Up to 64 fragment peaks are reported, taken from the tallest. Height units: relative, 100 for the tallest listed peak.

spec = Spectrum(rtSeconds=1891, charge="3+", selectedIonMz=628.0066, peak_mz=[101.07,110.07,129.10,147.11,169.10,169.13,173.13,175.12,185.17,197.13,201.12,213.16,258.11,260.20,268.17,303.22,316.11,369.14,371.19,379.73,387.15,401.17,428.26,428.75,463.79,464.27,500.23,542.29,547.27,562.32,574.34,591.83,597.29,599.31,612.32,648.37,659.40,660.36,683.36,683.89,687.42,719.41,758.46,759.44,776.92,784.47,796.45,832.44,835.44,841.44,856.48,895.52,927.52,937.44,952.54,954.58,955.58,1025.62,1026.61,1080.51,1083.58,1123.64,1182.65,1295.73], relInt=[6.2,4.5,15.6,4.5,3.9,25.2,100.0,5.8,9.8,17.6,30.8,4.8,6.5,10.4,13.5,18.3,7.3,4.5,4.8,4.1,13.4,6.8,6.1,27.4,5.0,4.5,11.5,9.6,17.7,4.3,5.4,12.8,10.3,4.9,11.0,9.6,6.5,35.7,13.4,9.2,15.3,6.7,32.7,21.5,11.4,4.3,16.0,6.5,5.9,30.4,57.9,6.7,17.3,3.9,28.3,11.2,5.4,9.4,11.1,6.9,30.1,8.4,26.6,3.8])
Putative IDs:
1. TVEDAAIVMGVIAGHDKR | near certain
Mass error: +10.7 ppm | Source protein: Glutamyl-tRNA(Gln) amidotransferase subunit A (gatA, Q72DX1) | Protein's organism: Nitratidesulfovibrio vulgaris
Interpreted peaks:
mz,ion
110.07,immonium H
173.13,a2
175.12,y1
185.17,internal IV-CO
201.12,b2
213.16,internal IV
258.11,internal DAA
303.22,y2
316.11,internal EDA
371.19,internal DAAI
387.15,internal EDAA
542.29,y10 2+
591.83,y11 2+
612.32,y5
648.37,y12 2+
683.36,y6
683.89,y13 2+
719.41,y14 2+
776.92,y15 2+
796.45,y7
832.44,y16-H2O 2+
841.44,y16 2+
895.52,y8
952.54,y9
1083.58,y10
1182.65,y11
1295.73,y12
Another precursor seems to contribute: VKFAAGIAPVAPVIGDDLK/3 at m/z 627.70, with y1 147.11, y2 260.20, y5 547.27, b6 574.34, y6 660.36, b7 687.42, b8 758.46, y8 856.48, y9 927.52, b10 954.58, b11 1025.62, y11 1123.64

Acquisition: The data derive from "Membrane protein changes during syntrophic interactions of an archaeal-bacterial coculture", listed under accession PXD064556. The study's record names Nitratidesulfovibrio vulgaris str. Hildenborough and Methanococcus maripaludis S2. The sample: material: whole cells; medium: CCMA medium, anaerobic, 37 °C; time: stationary phase. Proteolytic enzyme: trypsin. The fragmentation method was HCD, and the measurements were made on Orbitrap Exploris 480.